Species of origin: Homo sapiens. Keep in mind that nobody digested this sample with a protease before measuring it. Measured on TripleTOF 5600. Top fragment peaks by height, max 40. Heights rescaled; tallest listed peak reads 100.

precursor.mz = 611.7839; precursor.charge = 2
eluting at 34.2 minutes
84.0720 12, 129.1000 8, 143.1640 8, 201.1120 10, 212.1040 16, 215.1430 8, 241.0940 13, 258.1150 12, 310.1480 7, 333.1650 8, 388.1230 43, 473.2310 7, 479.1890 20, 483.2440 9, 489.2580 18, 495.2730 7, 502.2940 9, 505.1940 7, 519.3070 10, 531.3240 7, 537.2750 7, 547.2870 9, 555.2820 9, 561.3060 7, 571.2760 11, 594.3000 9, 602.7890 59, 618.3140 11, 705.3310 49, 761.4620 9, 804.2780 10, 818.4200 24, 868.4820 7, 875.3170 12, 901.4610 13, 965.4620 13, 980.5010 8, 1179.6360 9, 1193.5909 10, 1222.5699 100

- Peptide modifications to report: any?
  Yes. Modification list: oxidation on M3.

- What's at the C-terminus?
  That is tryptophan (W).

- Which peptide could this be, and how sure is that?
  QEM[Oxidation]ISEQRW [99%]

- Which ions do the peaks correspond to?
  489.2580 [y3 +QRW] | 705.3310 [y5 +SE] | 818.4200 [y6 +I] | 965.4620 [y7 +M[Oxidation]] | 388.1230 [b3-NH3]

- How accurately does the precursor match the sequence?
  Compared with the calculated m/z (611.7797), the error amounts to +6.9 ppm.